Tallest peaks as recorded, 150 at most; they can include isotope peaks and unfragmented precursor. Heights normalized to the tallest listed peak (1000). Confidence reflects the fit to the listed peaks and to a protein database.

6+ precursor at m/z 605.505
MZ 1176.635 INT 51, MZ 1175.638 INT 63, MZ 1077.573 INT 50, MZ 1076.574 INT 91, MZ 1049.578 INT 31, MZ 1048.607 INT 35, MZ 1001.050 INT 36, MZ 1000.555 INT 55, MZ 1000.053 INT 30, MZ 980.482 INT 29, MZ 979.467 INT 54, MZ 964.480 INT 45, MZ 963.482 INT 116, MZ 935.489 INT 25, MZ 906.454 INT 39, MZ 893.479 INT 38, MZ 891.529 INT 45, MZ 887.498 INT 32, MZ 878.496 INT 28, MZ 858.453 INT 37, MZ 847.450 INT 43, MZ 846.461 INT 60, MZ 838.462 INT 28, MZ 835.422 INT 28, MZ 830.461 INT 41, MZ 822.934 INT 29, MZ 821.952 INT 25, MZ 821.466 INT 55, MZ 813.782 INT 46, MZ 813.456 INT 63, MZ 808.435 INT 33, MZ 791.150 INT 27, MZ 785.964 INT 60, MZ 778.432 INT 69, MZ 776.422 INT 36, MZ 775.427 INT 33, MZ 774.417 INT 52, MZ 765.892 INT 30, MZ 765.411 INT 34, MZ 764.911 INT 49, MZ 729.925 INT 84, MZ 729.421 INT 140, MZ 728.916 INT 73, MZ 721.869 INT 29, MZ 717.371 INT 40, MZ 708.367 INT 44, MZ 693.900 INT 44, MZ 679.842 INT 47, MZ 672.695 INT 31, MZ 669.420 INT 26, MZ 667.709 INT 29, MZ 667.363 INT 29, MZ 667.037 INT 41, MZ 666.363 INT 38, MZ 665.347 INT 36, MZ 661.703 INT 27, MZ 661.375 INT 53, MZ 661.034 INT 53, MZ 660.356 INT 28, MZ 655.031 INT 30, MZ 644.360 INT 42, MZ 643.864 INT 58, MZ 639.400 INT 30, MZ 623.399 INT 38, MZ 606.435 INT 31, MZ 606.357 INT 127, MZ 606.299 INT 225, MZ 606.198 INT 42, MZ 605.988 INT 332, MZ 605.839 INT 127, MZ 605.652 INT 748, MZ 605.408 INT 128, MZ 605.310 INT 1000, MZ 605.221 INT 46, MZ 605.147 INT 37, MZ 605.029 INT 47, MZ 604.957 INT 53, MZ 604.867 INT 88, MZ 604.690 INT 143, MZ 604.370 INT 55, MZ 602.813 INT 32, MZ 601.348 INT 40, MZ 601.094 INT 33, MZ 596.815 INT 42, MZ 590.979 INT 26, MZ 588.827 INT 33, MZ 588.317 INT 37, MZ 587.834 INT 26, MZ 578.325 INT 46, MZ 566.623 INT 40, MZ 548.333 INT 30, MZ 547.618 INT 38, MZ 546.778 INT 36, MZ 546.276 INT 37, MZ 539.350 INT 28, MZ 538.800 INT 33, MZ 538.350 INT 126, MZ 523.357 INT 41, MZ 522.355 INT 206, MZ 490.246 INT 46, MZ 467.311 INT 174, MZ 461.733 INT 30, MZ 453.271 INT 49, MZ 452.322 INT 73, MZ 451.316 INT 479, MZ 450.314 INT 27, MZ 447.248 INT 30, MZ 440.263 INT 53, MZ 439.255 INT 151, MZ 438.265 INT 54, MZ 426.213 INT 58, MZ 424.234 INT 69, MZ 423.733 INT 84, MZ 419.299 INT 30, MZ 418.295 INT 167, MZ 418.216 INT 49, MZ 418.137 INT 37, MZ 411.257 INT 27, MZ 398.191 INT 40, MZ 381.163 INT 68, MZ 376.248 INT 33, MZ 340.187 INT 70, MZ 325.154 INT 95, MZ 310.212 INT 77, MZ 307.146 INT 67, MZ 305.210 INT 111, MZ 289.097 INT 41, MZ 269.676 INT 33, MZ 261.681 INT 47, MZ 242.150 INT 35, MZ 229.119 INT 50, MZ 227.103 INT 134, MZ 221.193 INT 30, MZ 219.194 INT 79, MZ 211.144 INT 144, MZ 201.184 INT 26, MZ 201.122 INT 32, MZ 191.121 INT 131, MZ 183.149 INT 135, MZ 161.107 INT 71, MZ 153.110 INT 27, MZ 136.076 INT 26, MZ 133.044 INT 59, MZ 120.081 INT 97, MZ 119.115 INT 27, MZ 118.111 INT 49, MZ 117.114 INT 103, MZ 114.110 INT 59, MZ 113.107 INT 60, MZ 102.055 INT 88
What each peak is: {"451.316": "y1", "522.355": "y2", "261.681": "y2++", "623.399": "y3", "717.371": "y11++", "830.461": "y13++", "1000.053": "y16++", "667.037": "y16+++", "418.295": "b1", "578.325": "b2", "835.422": "b4", "979.467": "b6", "891.529": "y6-NH3", "708.367": "y11-H2O++", "764.911": "y12-H2O++", "821.466": "y13-H2O++", "821.952": "y13-NH3++", "878.496": "y14-NH3++", "310.212": "LVP internal", "340.187": "PEI internal", "418.137": "C[Carbamidomethyl]QE internal", "439.255": "PIVE internal", "453.271": "PEIL internal", "665.347": "PIVEPE internal", "102.055": "imm E", "133.044": "imm C(cam)", "305.210": "whole tag", "113.107": "reporter ion", "114.110": "reporter ion", "117.114": "reporter ion", "118.111": "reporter ion", "119.115": "reporter ion", "419.299": "b1 M+1", "452.322": "y1 M+1", "523.357": "y2 M+1", "765.411": "y12-H2O++ M+1", "1000.555": "y16++ M+1", "1001.050": "y16++ M+2"}
First choice: [iTRAQ8plex]-IC[Carbamidomethyl]QESGLVPIVEPEILIDGTHDLATTAK[iTRAQ8plex]
Posterior probability: 0.90
Also possible: none found
Modifications: an iTRAQ 8-plex tag on the N-terminus, carbamidomethylation on C2 and an iTRAQ 8-plex tag on K28 | Molecular formula: C146[13C]14H267N39[15N]2O51S | Monoisotopic mass: 3626.9691 Da | Intensity explained: 25% | Backbone bonds with an ion: 10 of 27 | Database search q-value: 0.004 | Protein: Fructose-bisphosphate aldolase (PTTT1_LOCUS32961, A0A8J9TRB0) | Protein positions: 121-148 | Neutral mass: 3626.986 Da | Residues whose order the peaks leave open: Q3-E4, S5-G6, L7-E12, P13-I15, D18-T25

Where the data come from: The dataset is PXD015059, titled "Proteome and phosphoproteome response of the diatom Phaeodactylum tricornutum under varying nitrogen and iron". The biological source of the sample is Phaeodactylum tricornutum. Sample conditions: material: cells. The sample was digested using trypsin. The mass spectrometer was LTQ Orbitrap Velos.